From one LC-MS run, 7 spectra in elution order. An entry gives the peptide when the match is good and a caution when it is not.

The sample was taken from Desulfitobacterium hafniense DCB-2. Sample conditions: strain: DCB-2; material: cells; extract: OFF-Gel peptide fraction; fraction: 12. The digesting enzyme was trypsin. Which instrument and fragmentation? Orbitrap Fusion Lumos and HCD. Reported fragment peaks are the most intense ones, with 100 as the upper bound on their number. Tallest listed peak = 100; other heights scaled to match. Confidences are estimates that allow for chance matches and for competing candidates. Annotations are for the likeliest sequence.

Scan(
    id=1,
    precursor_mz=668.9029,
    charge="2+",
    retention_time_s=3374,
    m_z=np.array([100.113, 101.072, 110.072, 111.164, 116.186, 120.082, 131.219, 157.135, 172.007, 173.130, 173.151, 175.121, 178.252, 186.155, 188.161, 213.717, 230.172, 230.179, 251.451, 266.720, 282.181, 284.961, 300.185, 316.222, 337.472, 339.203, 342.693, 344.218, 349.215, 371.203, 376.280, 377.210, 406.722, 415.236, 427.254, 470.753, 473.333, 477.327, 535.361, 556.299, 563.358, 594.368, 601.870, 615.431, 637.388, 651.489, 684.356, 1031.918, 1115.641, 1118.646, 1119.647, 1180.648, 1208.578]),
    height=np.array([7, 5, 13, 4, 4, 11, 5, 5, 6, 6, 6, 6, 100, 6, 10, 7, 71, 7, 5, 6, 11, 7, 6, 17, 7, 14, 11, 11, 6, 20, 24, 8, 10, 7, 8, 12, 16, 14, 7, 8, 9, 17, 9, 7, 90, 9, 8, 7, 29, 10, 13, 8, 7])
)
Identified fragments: none made
Potential peptides: not identified

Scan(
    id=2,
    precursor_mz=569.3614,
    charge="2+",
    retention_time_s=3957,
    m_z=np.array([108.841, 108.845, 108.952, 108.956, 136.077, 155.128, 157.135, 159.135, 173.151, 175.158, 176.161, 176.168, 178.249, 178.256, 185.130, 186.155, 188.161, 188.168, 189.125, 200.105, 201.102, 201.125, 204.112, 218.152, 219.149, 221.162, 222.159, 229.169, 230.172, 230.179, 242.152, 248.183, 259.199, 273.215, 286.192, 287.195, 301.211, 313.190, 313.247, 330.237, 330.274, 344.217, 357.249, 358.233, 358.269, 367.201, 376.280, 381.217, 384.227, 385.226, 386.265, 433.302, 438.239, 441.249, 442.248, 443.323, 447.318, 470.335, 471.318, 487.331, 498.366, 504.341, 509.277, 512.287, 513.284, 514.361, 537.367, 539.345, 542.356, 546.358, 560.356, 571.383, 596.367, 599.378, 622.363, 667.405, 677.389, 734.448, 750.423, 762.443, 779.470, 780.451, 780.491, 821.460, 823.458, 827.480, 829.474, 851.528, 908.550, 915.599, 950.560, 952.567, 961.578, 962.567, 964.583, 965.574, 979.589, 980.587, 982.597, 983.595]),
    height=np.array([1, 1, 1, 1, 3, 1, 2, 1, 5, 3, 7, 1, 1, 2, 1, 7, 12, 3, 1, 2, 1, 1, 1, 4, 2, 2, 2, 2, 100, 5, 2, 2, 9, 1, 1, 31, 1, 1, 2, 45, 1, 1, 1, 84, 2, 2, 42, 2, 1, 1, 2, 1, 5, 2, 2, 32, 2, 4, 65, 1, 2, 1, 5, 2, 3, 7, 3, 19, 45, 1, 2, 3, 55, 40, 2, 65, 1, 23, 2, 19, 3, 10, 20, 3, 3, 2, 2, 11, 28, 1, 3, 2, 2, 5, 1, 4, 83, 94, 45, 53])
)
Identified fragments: 376.280 y1, 539.345 y2, 596.367 y3, 667.405 y4, 780.491 y5, 851.528 y6, 287.195 b1, 358.233 b2, 471.318 b3, 542.356 b4, 599.378 b5, 762.443 b6, 358.269 y1-H2O, 259.199 a1, 330.237 a2, 443.323 a3, 514.361 a4, 571.383 a5, 734.448 a6, 560.356 parent-H2O²⁺, 157.135 internal-AI-CO, 185.130 internal-AI, 242.152 internal-IAG, 313.190 internal-AIAG, 136.077 imm(Y), 230.172 cleaved tag
Potential peptides: {"[TMT6plex]-GAIAGYK[TMT6plex]": "90%"}

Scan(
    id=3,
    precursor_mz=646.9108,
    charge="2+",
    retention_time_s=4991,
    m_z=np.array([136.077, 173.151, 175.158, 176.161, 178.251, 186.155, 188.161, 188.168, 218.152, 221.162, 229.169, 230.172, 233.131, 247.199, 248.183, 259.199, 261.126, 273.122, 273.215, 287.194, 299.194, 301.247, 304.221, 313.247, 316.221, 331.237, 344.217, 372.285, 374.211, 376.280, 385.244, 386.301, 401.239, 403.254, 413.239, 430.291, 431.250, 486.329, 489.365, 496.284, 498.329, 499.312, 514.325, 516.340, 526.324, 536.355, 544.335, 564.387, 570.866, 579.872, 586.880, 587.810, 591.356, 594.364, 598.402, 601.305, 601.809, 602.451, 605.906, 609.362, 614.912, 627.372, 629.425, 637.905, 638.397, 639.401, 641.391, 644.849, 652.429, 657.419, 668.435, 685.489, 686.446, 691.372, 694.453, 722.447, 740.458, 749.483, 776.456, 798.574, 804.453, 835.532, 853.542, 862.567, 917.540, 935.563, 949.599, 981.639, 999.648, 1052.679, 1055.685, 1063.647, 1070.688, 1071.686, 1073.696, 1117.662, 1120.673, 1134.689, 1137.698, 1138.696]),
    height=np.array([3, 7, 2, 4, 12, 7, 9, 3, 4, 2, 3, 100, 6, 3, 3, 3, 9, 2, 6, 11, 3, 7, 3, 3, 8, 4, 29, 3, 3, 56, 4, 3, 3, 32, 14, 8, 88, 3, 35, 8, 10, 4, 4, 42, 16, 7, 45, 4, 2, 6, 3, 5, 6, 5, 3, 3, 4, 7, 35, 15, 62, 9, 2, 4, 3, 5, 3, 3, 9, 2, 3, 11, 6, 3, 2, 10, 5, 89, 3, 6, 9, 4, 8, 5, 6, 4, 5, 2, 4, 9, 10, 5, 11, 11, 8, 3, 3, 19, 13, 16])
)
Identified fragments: 376.280 y1, 489.365 y2, 652.429 y3, 749.483 y4, 862.567 y5, 949.599 y6, 344.217 b1, 431.250 b2, 544.335 b3, 641.391 b4, 804.453 b5, 917.540 b6, 413.239 b2-H2O, 526.324 b3-H2O, 316.221 a1, 403.254 a2, 516.340 a3, 776.456 a5, 637.905 parent-H2O²⁺, 638.397 parent-NH3²⁺, 233.131 internal-PY-CO, 261.126 internal-PY, 374.211 internal-IPY, 136.077 imm(Y), 230.172 cleaved tag
Potential peptides: {"[TMT6plex]-NSIPYLK[TMT6plex]": "85%", "another sequence or form": "15%"}

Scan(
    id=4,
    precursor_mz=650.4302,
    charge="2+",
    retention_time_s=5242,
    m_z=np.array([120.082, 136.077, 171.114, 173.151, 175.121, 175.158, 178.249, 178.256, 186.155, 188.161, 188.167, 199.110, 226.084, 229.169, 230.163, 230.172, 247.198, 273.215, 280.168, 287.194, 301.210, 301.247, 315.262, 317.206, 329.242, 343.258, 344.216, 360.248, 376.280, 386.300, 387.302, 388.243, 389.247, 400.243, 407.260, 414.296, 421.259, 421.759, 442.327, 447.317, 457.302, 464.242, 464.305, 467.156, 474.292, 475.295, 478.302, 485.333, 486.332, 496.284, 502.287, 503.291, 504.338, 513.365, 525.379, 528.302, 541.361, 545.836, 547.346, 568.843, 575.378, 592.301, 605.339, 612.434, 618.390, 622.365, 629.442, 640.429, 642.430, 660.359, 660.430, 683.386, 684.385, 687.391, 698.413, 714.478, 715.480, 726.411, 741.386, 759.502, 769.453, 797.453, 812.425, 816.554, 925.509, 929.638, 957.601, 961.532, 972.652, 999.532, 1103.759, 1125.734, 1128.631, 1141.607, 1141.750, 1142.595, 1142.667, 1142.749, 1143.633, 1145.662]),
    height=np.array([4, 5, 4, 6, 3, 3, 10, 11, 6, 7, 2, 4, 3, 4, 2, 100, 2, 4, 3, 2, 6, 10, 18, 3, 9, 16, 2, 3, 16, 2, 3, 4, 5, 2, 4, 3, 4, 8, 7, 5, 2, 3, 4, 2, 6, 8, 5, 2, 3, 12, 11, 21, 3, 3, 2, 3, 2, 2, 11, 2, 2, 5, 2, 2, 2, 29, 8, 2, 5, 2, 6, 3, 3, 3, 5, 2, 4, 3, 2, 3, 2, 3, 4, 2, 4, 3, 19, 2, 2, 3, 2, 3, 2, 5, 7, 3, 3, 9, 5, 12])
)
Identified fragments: 376.280 y1, 547.346 y3, 660.430 y4, 759.502 y5, 957.601 y7, 343.258 b1, 541.361 b3, 640.429 b4, 315.262 a1, 513.365 a3, 612.434 a4, 230.172 cleaved tag
Potential peptides: {"[TMT6plex]-LPTVIGNK[TMT6plex]": "50%", "another sequence or form": "50%"}

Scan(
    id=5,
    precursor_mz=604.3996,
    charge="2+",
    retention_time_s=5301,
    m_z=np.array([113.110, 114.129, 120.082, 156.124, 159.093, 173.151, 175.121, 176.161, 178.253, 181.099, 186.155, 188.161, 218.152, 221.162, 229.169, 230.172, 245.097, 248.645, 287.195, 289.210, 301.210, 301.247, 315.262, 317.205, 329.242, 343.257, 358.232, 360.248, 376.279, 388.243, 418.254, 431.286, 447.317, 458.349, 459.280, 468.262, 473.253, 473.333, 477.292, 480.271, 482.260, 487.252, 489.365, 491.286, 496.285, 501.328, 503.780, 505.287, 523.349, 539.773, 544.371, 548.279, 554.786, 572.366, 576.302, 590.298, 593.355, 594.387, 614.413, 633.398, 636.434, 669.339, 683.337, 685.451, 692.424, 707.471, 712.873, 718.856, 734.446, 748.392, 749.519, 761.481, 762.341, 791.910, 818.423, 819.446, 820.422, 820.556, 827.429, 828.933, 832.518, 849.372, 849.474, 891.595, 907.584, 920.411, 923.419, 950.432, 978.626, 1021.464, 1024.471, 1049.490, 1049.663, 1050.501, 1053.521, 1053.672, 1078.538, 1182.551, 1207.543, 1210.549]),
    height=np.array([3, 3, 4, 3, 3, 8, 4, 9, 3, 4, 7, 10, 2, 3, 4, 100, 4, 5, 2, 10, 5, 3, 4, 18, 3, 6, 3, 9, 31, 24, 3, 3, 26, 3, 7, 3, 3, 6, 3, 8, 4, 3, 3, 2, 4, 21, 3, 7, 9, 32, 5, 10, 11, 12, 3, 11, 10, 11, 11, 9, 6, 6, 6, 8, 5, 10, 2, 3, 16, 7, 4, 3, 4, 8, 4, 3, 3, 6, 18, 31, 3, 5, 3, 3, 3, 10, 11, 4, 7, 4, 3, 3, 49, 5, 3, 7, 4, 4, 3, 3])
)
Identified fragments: 376.279 y1, 523.349 y2, 636.434 y3, 707.471 y4, 820.556 y5, 891.595 y6, 317.205 b1, 388.243 b2, 501.328 b3, 572.366 b4, 685.451 b5, 832.518 b6, 289.210 a1, 360.248 a2, 473.333 a3, 544.371 a4, 120.082 imm(F), 230.172 cleaved tag
Potential peptides: {"[TMT6plex]-SALALFK[TMT6plex]": "90%"}

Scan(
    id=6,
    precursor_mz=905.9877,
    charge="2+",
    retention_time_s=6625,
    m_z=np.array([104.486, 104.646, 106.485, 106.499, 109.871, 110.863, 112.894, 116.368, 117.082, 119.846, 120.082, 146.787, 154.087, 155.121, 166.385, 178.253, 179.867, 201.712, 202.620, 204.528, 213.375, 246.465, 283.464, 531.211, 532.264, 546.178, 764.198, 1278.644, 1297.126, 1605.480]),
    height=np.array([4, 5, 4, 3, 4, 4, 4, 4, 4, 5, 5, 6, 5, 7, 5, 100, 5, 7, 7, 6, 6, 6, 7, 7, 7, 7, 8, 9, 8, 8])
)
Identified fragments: none made
Potential peptides: unidentified

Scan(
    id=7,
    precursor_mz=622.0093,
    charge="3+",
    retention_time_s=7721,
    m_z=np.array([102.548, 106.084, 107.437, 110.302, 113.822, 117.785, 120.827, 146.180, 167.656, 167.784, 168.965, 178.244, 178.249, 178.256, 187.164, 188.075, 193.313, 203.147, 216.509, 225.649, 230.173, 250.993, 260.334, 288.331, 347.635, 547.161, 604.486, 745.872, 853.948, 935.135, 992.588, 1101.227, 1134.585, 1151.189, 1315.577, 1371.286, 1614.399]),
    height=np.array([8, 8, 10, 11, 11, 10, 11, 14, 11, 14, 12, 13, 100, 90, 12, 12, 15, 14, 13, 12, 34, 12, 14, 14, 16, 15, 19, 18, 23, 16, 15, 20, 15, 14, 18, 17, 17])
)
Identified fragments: none made
Potential peptides: unassigned